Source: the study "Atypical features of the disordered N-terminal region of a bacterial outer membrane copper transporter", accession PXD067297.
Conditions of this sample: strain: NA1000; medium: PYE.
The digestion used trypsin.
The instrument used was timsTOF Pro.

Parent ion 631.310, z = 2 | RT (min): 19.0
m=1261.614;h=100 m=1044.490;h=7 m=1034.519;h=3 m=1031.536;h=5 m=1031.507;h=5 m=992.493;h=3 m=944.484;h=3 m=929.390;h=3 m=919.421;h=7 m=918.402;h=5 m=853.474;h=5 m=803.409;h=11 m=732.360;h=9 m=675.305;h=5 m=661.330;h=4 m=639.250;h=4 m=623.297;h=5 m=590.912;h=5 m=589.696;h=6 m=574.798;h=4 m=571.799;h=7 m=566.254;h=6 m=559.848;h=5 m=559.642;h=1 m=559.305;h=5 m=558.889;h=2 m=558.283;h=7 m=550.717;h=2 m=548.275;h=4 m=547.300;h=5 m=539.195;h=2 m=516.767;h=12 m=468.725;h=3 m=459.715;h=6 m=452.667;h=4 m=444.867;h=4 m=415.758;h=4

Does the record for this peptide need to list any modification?
No.

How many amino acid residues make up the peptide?
Residues: 12.

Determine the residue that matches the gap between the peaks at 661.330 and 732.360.
The gap is 71.030, which matches alanine (A), residue mass 71.037.

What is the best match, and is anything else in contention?
MVIDAADRGDAK
Reliability: confident, 99%

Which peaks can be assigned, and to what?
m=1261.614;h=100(p) m=1044.490;h=7(b10) m=1034.519;h=3(unknown) m=1031.536;h=5(unknown) m=1031.507;h=5(y10) m=992.493;h=3(unknown) m=944.484;h=3(unknown) m=929.390;h=3(unknown) m=919.421;h=7(unknown) m=918.402;h=5(unknown) m=853.474;h=5(unknown) m=803.409;h=11(y8) m=732.360;h=9(y7) m=675.305;h=5(unknown) m=661.330;h=4(y6) m=639.250;h=4(unknown) m=623.297;h=5(unknown) m=590.912;h=5(unknown) m=589.696;h=6(unknown) m=574.798;h=4(unknown) m=571.799;h=7(unknown) m=566.254;h=6(unknown) m=559.848;h=5(unknown) m=559.642;h=1(unknown) m=559.305;h=5(unknown) m=558.889;h=2(unknown) m=558.283;h=7(unknown) m=550.717;h=2(unknown) m=548.275;h=4(unknown) m=547.300;h=5(unknown) m=539.195;h=2(unknown) m=516.767;h=12(unknown) m=468.725;h=3(unknown) m=459.715;h=6(y9++) m=452.667;h=4(unknown) m=444.867;h=4(unknown) m=415.758;h=4(unknown)

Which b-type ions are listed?
b10.

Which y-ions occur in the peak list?
y6, y7, y8, y9 and y10.

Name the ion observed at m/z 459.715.
m/z 459.715, ion y9++, the last 9 residues (DAADRGDAK), charge 2+.